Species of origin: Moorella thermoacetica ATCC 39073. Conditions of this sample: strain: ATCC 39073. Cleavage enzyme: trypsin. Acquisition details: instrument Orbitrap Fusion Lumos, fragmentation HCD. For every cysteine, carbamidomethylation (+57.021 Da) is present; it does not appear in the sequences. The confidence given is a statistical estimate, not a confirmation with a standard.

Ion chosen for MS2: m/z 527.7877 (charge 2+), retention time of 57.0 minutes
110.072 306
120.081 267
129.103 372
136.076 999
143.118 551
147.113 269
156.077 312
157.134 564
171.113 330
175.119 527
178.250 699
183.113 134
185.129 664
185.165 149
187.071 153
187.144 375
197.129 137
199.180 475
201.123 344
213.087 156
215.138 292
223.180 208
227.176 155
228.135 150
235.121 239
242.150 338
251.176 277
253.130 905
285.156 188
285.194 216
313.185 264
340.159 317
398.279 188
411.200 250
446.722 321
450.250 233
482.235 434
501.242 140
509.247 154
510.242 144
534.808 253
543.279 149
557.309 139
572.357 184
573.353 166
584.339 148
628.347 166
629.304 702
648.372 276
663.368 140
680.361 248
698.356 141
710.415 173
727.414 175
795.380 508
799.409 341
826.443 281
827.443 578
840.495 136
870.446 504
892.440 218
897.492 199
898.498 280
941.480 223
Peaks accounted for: [(156.077, "y1"), (253.130, "y2"), (340.159, "y3"), (411.200, "y4"), (482.235, "y5"), (629.304, "y6"), (799.409, "y8"), (870.446, "y9"), (941.480, "y10"), (185.129, "b2"), (313.185, "b4"), (157.134, "a2"), (285.194, "a4"), (242.150, "int(AGL)"), (110.072, "H immonium"), (120.081, "F immonium")]
Candidate sequences:
  LAAGLFAASPH | firm
Mods: none
Chemical formula: C49H75N13O13
Theoretical neutral mass: 1053.5607 Da
Error: +0.1 ppm
Intensity explained: 34%
Precursor neutral mass: 1053.561 Da
Cleavage: one end was not made by the enzyme